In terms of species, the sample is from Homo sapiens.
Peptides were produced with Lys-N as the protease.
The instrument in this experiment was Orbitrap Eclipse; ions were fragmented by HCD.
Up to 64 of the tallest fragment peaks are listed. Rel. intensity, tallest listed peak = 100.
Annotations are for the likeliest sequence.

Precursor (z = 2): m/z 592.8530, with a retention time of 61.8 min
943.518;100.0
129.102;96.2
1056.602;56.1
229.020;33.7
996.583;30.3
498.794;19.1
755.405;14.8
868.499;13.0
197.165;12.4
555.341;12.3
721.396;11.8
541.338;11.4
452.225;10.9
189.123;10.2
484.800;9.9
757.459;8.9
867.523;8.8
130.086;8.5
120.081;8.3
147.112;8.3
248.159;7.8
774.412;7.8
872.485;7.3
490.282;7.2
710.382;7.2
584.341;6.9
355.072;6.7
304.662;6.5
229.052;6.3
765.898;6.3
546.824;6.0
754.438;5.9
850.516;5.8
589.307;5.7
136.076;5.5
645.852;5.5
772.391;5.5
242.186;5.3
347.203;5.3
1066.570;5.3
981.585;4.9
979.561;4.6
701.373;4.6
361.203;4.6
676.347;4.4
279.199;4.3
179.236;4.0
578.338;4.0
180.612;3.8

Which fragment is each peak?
{"y2": 189.123, "b2": 242.186, "b9-NH3 2+": 490.282, "b9 2+": 498.794, "b10-NH3 2+": 546.824, "b10 2+": 555.341, "y7": 757.459, "b8-NH3": 850.516, "y8": 872.485, "y9": 943.518, "b9-NH3": 979.561, "b9": 996.583, "y10": 1056.602}

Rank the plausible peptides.
KIADRLGLELG
Posterior probability: 0.99
Other candidates: nothing close

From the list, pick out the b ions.
b2, b9 and b10.